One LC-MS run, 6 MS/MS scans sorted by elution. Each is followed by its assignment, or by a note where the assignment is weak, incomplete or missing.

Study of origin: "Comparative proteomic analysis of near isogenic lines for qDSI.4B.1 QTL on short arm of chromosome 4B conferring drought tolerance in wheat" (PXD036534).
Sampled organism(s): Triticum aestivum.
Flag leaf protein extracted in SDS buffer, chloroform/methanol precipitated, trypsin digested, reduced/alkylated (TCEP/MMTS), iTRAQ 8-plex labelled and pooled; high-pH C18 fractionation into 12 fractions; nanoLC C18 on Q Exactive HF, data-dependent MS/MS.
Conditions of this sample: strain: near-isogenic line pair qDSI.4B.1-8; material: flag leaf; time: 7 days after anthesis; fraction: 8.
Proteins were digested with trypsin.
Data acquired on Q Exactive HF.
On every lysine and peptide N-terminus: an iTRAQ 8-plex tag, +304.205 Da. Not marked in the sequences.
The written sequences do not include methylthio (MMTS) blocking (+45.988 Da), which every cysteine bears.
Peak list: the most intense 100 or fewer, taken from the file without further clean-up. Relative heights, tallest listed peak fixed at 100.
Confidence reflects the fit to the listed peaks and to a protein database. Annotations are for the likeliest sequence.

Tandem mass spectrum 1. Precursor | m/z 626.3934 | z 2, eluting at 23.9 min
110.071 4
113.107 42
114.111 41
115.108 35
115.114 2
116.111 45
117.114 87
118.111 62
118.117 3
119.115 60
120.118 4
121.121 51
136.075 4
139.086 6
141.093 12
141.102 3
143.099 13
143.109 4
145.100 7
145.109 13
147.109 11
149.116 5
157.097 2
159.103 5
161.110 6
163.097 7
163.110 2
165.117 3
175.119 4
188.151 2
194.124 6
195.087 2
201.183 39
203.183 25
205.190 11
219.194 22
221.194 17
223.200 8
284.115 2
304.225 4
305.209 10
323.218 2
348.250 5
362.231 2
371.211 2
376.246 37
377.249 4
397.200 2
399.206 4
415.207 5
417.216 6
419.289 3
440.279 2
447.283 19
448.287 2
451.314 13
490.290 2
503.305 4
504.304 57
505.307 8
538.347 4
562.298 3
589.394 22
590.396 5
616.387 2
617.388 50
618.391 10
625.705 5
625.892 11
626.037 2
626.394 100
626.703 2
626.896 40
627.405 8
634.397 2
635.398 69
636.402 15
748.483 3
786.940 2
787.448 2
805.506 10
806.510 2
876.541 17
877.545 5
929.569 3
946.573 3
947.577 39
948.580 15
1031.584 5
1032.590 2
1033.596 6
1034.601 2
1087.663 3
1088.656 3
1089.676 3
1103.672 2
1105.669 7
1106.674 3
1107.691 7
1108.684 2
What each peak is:
  113.107 reporter
  114.111 reporter
  115.108 reporter
  115.114 reporter
  116.111 reporter
  117.114 reporter
  118.111 reporter
  118.117 reporter
  119.115 reporter
  120.118 reporter
  121.121 reporter
  305.209 tag ion
  348.250 a1+
  376.246 b1+
  377.249 b1+ M+1
  419.289 a2+
  447.283 b2+
  448.287 b2+ M+1
  451.314 y1+
  504.304 b3+
  505.307 b3+ M+1
  538.347 y2+
  589.394 a4+
  590.396 a4+ M+1
  617.388 b4+
  618.391 b4+ M+1
  626.394 parent++
  626.896 parent++ M+1
  635.398 y3+
  636.402 y3+ M+1
  748.483 y4+
  805.506 y5+
  806.510 y5+ M+1
  876.541 y6+
  877.545 y6+ M+1
Possible peptides:
  AAGIPSK (fairly confident, 85%)
Precursor error: -6.8 ppm; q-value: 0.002; Observed mass: 1250.772 Da

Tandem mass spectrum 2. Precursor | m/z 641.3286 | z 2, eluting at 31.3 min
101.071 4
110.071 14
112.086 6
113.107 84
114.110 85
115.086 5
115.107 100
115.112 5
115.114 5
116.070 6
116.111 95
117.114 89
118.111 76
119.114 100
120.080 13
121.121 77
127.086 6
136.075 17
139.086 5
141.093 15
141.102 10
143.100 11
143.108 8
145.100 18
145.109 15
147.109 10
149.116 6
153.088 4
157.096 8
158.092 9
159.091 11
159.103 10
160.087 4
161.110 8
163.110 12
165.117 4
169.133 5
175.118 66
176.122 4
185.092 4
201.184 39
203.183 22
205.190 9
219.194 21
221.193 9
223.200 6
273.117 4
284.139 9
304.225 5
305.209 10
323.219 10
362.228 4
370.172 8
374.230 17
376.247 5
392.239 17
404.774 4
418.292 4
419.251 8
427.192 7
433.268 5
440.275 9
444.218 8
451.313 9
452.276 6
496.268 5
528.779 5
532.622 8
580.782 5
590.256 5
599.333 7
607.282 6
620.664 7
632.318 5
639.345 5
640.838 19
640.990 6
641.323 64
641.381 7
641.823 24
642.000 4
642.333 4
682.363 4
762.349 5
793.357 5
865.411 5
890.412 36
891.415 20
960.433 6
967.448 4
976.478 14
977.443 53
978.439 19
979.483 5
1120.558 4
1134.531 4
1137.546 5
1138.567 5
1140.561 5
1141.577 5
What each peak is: none
Possible peptides: unknown
Observed mass: 1280.643 Da

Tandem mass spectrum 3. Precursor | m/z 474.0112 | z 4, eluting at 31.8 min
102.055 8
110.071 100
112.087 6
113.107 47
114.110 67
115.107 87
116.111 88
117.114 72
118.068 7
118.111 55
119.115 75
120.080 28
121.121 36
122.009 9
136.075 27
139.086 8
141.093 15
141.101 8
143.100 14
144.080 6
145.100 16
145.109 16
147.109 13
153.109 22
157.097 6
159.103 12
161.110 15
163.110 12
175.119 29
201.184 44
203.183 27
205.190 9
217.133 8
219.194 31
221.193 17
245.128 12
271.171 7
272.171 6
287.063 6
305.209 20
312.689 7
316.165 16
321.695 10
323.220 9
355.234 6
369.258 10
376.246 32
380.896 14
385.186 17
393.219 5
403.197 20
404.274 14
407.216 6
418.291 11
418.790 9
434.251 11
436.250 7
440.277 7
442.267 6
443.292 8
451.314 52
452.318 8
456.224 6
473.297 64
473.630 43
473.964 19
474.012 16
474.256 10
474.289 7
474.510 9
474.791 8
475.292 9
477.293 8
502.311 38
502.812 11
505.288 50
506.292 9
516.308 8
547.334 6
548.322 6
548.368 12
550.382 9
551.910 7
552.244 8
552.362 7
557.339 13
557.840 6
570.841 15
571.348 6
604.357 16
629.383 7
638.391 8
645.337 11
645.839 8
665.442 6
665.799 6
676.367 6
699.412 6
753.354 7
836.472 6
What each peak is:
  102.055 immonium E
  110.071 immonium H
  112.087 immonium R-NH3
  113.107 reporter
  114.110 reporter
  115.107 reporter
  116.111 reporter
  117.114 reporter
  118.111 reporter
  119.115 reporter
  121.121 reporter
  305.209 tag ion
  376.246 b1+
  380.896 y7+++
  451.314 y1+
  452.318 y1+ M+1
  474.012 parent++++
  477.293 a2+
  502.311 y6++
  502.812 y6++ M+1
  505.288 b2+
  506.292 b2+ M+1
  548.368 y2+
  570.841 y7++
  571.348 y7++ M+1
  604.357 b3+
  645.337 y8++
  645.839 y8++ M+1
  753.354 b4+
Possible peptides:
  AEVCHGERLPK (fairly confident, 90%)
Precursor error: -3.4 ppm; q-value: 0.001; Observed mass: 1892.016 Da

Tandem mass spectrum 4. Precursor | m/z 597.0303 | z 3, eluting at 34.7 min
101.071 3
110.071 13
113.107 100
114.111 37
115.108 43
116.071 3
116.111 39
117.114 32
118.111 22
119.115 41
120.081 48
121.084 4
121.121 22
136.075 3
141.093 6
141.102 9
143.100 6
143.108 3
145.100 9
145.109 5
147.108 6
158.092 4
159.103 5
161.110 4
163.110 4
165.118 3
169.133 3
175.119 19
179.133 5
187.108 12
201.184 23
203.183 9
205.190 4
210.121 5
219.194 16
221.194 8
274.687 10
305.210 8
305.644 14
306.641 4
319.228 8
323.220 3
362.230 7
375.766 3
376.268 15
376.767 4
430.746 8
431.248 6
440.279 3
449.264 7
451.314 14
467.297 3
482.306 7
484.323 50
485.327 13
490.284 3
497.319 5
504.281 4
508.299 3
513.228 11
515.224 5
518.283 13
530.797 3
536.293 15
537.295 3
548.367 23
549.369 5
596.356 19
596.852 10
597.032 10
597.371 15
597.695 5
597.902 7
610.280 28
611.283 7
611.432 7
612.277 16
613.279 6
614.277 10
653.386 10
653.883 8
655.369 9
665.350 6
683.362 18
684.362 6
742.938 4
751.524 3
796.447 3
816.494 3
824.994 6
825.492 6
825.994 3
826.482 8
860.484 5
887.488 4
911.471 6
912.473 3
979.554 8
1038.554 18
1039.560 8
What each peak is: none
Possible peptides: no confident match
Observed mass: 1788.069 Da

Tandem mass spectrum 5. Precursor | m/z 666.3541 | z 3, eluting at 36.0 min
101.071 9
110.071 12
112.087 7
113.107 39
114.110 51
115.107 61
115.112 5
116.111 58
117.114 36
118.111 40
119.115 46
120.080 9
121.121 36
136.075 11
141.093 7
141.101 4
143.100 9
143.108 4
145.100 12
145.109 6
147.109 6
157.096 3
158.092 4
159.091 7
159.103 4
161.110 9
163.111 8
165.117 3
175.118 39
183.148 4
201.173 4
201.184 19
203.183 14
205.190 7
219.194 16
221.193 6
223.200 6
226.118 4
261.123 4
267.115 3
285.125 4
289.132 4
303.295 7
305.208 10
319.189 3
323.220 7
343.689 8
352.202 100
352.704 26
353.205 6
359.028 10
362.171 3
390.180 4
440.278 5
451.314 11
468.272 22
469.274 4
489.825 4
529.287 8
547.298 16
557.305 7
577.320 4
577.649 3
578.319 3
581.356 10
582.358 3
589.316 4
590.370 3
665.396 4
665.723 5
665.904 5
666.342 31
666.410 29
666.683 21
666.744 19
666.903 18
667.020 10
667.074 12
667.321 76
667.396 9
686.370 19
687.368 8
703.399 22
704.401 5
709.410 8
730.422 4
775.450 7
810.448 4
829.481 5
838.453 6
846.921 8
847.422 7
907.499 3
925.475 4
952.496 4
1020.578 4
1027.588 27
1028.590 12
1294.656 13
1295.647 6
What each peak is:
  101.071 immonium Q
  112.087 immonium R-NH3
  113.107 reporter
  114.110 reporter
  115.107 reporter
  115.112 reporter
  116.111 reporter
  117.114 reporter
  118.111 reporter
  119.115 reporter
  121.121 reporter
  136.075 immonium Y
  158.092 y1-NH3+
  175.118 y1+
  305.208 tag ion
  343.689 y5-NH3++
  352.202 y5++
  352.704 y5++ M+1
  353.205 y5++ M+2
  440.278 a1+
  468.272 b1+
  469.274 b1+ M+1
  529.287 PQFR internal
  581.356 b2+
  582.358 b2+ M+1
  589.316 y4-NH3+
  686.370 y5-NH3+
  687.368 y5-NH3+ M+1
  703.399 y5+
  704.401 y5+ M+1
  709.410 b3+
  838.453 b4+
  952.496 b5+
  1294.656 b8+
Possible peptides:
  YLQENQVDPQFRR (fairly confident, 85%)
Precursor error: -1.4 ppm; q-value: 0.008; Observed mass: 1996.040 Da

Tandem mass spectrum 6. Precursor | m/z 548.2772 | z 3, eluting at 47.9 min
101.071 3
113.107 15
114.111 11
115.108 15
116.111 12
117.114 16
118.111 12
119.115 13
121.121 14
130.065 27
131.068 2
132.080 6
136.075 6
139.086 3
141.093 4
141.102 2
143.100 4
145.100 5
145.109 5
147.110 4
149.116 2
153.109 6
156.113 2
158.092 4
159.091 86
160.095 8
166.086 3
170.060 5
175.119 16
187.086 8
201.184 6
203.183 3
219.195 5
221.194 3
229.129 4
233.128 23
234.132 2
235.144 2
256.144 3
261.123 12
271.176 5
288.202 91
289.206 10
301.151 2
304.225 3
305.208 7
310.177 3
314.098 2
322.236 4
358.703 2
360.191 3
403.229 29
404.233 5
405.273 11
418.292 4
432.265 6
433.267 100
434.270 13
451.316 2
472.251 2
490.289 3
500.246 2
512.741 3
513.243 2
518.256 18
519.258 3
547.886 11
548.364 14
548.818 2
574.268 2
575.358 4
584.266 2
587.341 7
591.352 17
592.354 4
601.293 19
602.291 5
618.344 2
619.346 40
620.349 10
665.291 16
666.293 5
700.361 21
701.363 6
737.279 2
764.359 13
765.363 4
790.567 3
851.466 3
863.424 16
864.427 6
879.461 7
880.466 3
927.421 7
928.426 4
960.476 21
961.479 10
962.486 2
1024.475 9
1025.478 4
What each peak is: none
Possible peptides: unassigned
Observed mass: 1641.810 Da